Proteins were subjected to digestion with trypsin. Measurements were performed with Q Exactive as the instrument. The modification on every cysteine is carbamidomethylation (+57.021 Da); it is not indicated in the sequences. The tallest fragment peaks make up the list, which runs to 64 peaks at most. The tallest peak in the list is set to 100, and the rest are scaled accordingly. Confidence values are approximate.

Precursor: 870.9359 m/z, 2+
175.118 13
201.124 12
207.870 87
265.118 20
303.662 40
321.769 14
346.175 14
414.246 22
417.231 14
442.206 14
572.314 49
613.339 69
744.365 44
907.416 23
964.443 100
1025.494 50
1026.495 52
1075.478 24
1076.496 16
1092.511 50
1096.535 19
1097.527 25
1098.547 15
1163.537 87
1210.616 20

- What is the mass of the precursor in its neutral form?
  The m/z less the proton mass (1.00728), all multiplied by 2, is 1739.857 Da.

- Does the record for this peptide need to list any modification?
  No reportable modification.

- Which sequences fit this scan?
  YTVTLAQGYGDASPAAR (99%)

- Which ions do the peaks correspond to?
  y1+ = 175.118, TV internal = 201.124, b2+ = 265.118, b3-H2O+ = 346.175, y4+ = 414.246, y6+ = 572.314, y8+ = 744.365, y9+ = 907.416, y10+ = 964.443, y11-NH3+ = 1075.478, y11+ = 1092.511, y12+ = 1163.537

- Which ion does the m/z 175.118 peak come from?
  The m/z 175.118 peak is y1+, meaning the last residue (R), charge 1+.